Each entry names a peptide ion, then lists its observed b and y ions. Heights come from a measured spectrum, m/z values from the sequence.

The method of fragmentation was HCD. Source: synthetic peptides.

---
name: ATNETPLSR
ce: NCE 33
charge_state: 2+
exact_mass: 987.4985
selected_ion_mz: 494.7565
mzs: [173.09, 175.12, 236.65, 262.15, 287.14, 287.17, 375.24, 408.71, 416.18, 459.24, 472.29, 517.23, 573.34, 702.38, 816.42, 917.47]
intensities: [0.148, 0.084, 0.060, 0.068, 0.036, 0.014, 0.032, 0.007, 0.030, 0.006, 1.000, 0.015, 0.517, 0.302, 0.487, 0.015]
ion: ["b2", "y1", "y4^2+", "y2", "b3", "y5^2+", "y3", "y7^2+", "b4", "y8^2+", "y4", "b5", "y5", "y6", "y7", "y8"]

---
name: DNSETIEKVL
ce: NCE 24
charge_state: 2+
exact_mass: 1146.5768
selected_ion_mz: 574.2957
mzs: [132.10, 230.08, 231.17, 317.11, 351.72, 359.27, 446.15, 459.21, 488.31, 508.75, 516.78, 547.20, 601.39, 660.28, 702.44, 789.33, 831.48, 917.42, 918.51, 1016.49]
intensities: [0.909, 0.843, 0.535, 0.284, 0.020, 0.440, 0.224, 0.769, 0.519, 0.402, 0.025, 0.206, 0.367, 0.297, 0.905, 0.472, 0.323, 0.671, 0.570, 1.000]
ion: ["y1", "b2", "y2", "b3", "y6^2+", "y3", "b4", "b8^2+", "y4", "b9^2+", "y9^2+", "b5", "y5", "b6", "y6", "b7", "y7", "b8", "y8", "b9"]

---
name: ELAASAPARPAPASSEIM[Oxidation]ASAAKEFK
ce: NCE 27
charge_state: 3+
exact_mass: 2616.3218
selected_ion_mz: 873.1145
mzs: [147.11, 243.13, 294.18, 314.17, 385.21, 423.22, 543.28, 556.29, 664.33, 780.43, 791.89, 810.42, 851.46, 875.94, 883.94, 998.49, 998.50, 1035.56, 1038.03, 1073.55, 1111.58, 1117.07, 1152.59, 1162.58, 1188.10, 1506.75]
intensities: [0.091, 0.427, 0.267, 0.327, 0.178, 0.089, 0.212, 0.139, 0.065, 0.177, 0.093, 0.091, 0.349, 0.115, 0.074, 0.321, 0.321, 0.130, 0.928, 0.372, 0.124, 1.000, 0.457, 0.154, 0.575, 0.093]
ion: ["y1", "b2", "y2", "b3", "b4", "y3", "b6", "y10^2+", "y12^2+", "y7", "y15^2+", "b17^2+", "y8", "y17^2+", "b18^2+", "b21^2+", "y9", "b11", "y20^2+", "y21^2+", "y10", "y22^2+", "y23^2+", "b24^2+", "y24^2+", "b16"]

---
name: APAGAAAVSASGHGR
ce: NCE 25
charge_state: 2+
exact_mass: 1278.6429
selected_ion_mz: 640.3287
mzs: [169.10, 232.14, 240.13, 297.16, 368.19, 369.20, 426.22, 439.23, 456.74, 492.25, 510.27, 513.25, 520.77, 556.28, 584.29, 604.81, 609.34, 671.32, 696.37, 767.40, 770.39, 841.43, 854.44, 912.46, 983.50, 1040.52, 1048.52, 1111.56]
intensities: [0.147, 0.085, 0.111, 0.197, 0.538, 0.087, 0.161, 0.525, 0.025, 0.030, 0.471, 0.182, 0.260, 0.205, 0.231, 0.767, 0.499, 1.000, 0.103, 0.069, 0.662, 0.687, 0.063, 0.618, 0.129, 0.204, 0.090, 0.234]
ion: ["b2", "y2", "b3", "b4", "b5", "y3", "y4", "b6", "y10^2+", "y11^2+", "b7", "y5", "y12^2+", "y13^2+", "y6", "y14^2+", "b8", "y7", "b9", "b10", "y8", "y9", "b11", "y10", "y11", "y12", "b13", "y13"]

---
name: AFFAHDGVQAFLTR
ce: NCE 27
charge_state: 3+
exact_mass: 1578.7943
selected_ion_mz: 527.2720
mzs: [175.12, 219.11, 268.66, 276.17, 304.18, 366.18, 368.21, 389.25, 423.20, 487.23, 522.75, 536.32, 572.30, 574.28, 607.36, 607.82, 681.35, 689.30, 735.41, 746.33, 754.89, 845.39, 891.50, 973.45, 1006.53, 1044.49, 1143.59]
intensities: [0.055, 0.268, 0.088, 0.166, 0.016, 0.017, 0.032, 0.358, 0.032, 0.117, 0.037, 0.567, 0.406, 0.043, 0.755, 0.166, 1.000, 0.018, 0.296, 0.182, 0.136, 0.360, 0.070, 0.114, 0.118, 0.113, 0.013]
ion: ["y1", "b2", "y4^2+", "y2", "y5^2+", "b3", "y6^2+", "y3", "b8^2+", "b9^2+", "b10^2+", "y4", "y10^2+", "b5", "y5", "y11^2+", "y12^2+", "b6", "y6", "b7", "y13^2+", "b8", "y8", "b9", "y9", "b10", "y10"]

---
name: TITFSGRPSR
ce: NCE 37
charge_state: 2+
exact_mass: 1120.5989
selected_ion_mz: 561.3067
mzs: [175.12, 215.14, 286.67, 316.19, 330.18, 359.20, 403.72, 454.24, 510.78, 515.30, 572.33, 659.36, 763.41, 806.43, 907.47, 947.49]
intensities: [1.000, 0.906, 0.045, 0.272, 0.088, 0.489, 0.163, 0.679, 0.243, 0.027, 0.067, 0.262, 0.113, 0.204, 0.542, 0.192]
ion: ["y1", "b2", "y5^2+", "b3", "y6^2+", "y3", "y7^2+", "y8^2+", "y9^2+", "y4", "y5", "y6", "b7", "y7", "y8", "b9"]

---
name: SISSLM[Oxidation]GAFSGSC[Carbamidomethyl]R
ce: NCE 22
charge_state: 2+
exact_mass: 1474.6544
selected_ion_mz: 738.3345
mzs: [175.12, 201.12, 288.16, 335.15, 422.18, 479.20, 488.27, 494.70, 551.24, 566.24, 594.76, 635.31, 638.28, 692.33, 713.30, 763.37, 784.34, 841.36, 910.43, 988.40, 997.47, 1101.48, 1188.51, 1275.55]
intensities: [0.035, 0.196, 0.136, 0.049, 0.096, 0.288, 0.101, 0.041, 0.129, 0.505, 0.178, 0.142, 1.000, 0.034, 0.577, 0.169, 0.134, 0.728, 0.113, 0.680, 0.048, 0.126, 0.177, 0.204]
ion: ["y1", "b2", "b3", "y2", "y3", "y4", "b5", "y9^2+", "y10^2+", "y5", "y11^2+", "b6", "y12^2+", "b7", "y6", "b8", "y7", "y8", "b9", "y9", "b10", "y10", "y11", "y12"]

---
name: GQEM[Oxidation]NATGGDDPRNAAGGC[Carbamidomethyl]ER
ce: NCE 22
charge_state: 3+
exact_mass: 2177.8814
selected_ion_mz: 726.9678
mzs: [186.09, 315.13, 462.17, 544.26, 601.77, 647.25, 687.79, 716.31, 766.83, 802.35, 859.37, 932.89, 997.41, 1092.39]
intensities: [0.139, 0.064, 0.072, 1.000, 0.074, 0.085, 0.061, 0.280, 0.388, 0.157, 0.230, 0.188, 0.227, 0.208]
ion: ["b2", "b3", "b4", "y10^2+", "y11^2+", "b6", "y13^2+", "y14^2+", "y15^2+", "y16^2+", "y17^2+", "y18^2+", "y19^2+", "b11"]

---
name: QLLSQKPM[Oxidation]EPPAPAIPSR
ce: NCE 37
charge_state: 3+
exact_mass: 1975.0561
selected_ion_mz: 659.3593
mzs: [175.12, 242.15, 262.15, 320.69, 355.23, 359.20, 404.74, 442.27, 453.26, 472.29, 543.32, 639.83, 640.38, 703.88, 711.41, 808.47, 811.42, 867.96, 905.52, 1034.56, 1181.60, 1278.65]
intensities: [0.114, 0.141, 0.013, 0.275, 0.076, 0.393, 0.054, 0.022, 0.396, 0.129, 0.147, 0.050, 1.000, 0.060, 0.204, 0.590, 0.031, 0.025, 0.624, 0.064, 0.011, 0.114]
ion: ["y1", "b2", "y2", "y6^2+", "b3", "y3", "y8^2+", "b4", "y9^2+", "y4", "y5", "y12^2+", "y6", "y13^2+", "y7", "y8", "y15^2+", "y16^2+", "y9", "y10", "y11", "y12"]

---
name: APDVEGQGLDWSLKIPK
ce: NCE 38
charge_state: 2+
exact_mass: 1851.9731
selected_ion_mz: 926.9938
mzs: [147.11, 169.10, 244.17, 284.12, 357.25, 383.19, 485.34, 512.24, 569.26, 685.46, 697.32, 754.34, 867.42, 871.54, 982.45, 1156.67, 1341.75, 1470.80]
intensities: [0.248, 0.145, 1.000, 0.770, 0.093, 0.202, 0.049, 0.125, 0.039, 0.023, 0.072, 0.022, 0.042, 0.046, 0.121, 0.039, 0.024, 0.026]
ion: ["y1", "b2", "y2", "b3", "y3", "b4", "y4", "b5", "b6", "y6", "b7", "b8", "b9", "y7", "b10", "y10", "y12", "y13"]

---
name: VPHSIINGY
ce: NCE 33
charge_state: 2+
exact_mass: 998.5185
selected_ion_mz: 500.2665
mzs: [182.08, 197.13, 239.10, 334.19, 353.15, 381.22, 409.73, 421.22, 534.30, 647.39, 761.43, 818.45]
intensities: [1.000, 0.010, 0.099, 0.034, 0.011, 0.004, 0.019, 0.036, 0.059, 0.041, 0.020, 0.184]
ion: ["y1", "b2", "y2", "b3", "y3", "b7^2+", "b8^2+", "b4", "b5", "b6", "b7", "b8"]

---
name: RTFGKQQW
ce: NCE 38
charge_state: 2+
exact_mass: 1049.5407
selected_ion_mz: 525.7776
mzs: [205.10, 258.16, 295.67, 333.16, 359.70, 405.22, 423.73, 462.25, 590.34, 718.40, 846.46]
intensities: [0.421, 0.076, 0.024, 0.079, 0.296, 0.168, 0.140, 0.851, 1.000, 0.581, 0.121]
ion: ["y1", "b2", "b5^2+", "y2", "b6^2+", "b3", "b7^2+", "b4", "b5", "b6", "b7"]

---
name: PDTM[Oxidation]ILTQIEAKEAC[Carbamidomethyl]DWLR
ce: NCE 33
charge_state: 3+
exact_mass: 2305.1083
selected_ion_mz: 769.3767
mzs: [175.12, 213.09, 288.20, 314.13, 461.17, 474.28, 539.26, 574.25, 574.78, 589.31, 639.30, 687.34, 695.84, 749.34, 759.87, 810.40, 820.38, 866.94, 916.44, 923.48, 949.42, 997.00, 1047.52, 1077.51, 1105.04, 1148.55, 1277.59, 1390.68]
intensities: [0.486, 0.658, 0.069, 0.366, 0.477, 0.601, 0.211, 0.422, 0.245, 0.069, 0.067, 0.291, 0.170, 0.283, 0.137, 0.501, 0.722, 0.590, 0.221, 0.468, 1.000, 0.151, 0.185, 0.457, 0.128, 0.575, 0.492, 0.165]
ion: ["y1", "b2", "y2", "b3", "b4", "y3", "y8^2+", "b5", "y9^2+", "y4", "y10^2+", "b6", "y11^2+", "y5", "y12^2+", "y13^2+", "y6", "y14^2+", "b8", "y15^2+", "y7", "y16^2+", "y17^2+", "y8", "y18^2+", "y9", "y10", "y11"]

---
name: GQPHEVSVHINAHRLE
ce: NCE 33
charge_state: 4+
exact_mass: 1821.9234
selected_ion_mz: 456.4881
mzs: [148.06, 186.09, 261.14, 330.51, 417.25, 425.57, 426.74, 495.27, 514.27, 544.80, 546.62, 554.30, 559.30, 588.32, 625.34, 637.85, 702.37, 739.38, 770.90, 852.47, 989.53]
intensities: [0.995, 0.466, 0.089, 0.137, 0.240, 0.072, 0.218, 0.448, 0.803, 0.147, 0.372, 0.377, 0.084, 0.212, 0.284, 0.243, 0.399, 1.000, 0.213, 0.434, 0.144]
ion: ["y1", "b2", "y2", "y8^3+", "y3", "y11^3+", "y7^2+", "y8^2+", "y13^3+", "y9^2+", "y14^3+", "y4", "b15^3+", "y10^2+", "y5", "y11^2+", "y12^2+", "y6", "y13^2+", "y7", "y8"]